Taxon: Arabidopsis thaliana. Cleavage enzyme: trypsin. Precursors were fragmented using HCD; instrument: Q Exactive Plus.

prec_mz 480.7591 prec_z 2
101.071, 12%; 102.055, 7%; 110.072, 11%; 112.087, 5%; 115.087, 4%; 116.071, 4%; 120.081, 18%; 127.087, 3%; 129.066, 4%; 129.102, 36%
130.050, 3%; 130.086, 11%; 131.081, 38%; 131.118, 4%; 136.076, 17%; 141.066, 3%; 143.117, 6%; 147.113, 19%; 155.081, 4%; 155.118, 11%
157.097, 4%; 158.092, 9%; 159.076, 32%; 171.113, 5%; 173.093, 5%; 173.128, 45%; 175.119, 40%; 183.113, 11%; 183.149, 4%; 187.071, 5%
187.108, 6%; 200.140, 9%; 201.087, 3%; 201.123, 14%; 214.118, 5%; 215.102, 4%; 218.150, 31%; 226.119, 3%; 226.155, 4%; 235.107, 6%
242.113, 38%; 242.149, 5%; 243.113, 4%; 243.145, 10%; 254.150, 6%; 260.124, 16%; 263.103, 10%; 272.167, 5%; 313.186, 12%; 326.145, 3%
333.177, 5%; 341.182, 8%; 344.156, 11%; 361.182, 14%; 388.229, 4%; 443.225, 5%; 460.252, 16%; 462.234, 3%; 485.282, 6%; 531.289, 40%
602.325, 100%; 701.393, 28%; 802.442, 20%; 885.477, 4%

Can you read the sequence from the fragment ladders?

The 2+ precursor at m/z 480.7591 corresponds to a neutral mass of 959.504 Da.

The y series is read from the C-terminus and starts from water plus a proton (19.018):
y1 175.119: +156.101 = R
y? 361.182: +186.063 = a gap that fits W, or A + D, or E + G (order open)
y? 460.252: +99.070 = V
y? 531.289: +71.037 = A
y? 602.325: +71.036 = A
y? 701.393: +99.068 = V
y? 802.442: +101.049 = T
Remaining mass between the last y ion and MH+: 158.07 = a gap that fits A + S, or G + T (order open)

b ions: N-terminus first, starting mass one proton (1.007):
b2 159.076: +158.069 = a gap that fits A + S, or G + T (order open)
b3 260.124: +101.048 = T

From these steps alone: <158.069>TVAAV<186.063>R.

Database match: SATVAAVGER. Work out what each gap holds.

158.069: SA, 158.069 by calculation
186.063: GE, 186.064 by calculation
Total: 959.504 Da calculated, 959.504 Da from the precursor.

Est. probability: 99%
Interpreted peaks: y1 175.119, y3 361.182, y4 460.252, y5 531.289, y6 602.325, y7 701.393, y8 802.442, b2 159.076, b3 260.124, y1-17 158.092, y3-17 344.156, y4-17 443.225, b2-18 141.066, b3-18 242.113, b4-18 341.182, a2 131.081, int. VG-28 129.102, int. VA-28 143.117, int. AT-18 155.081, int. VG 157.097, int. VA 171.113, int. AT 173.093, int. TV-28 173.128, int. TV-18 183.113, int. GE 187.071, int. TV 201.123, int. VAA 242.149, imm(E) 102.055, imm(R-17) 112.087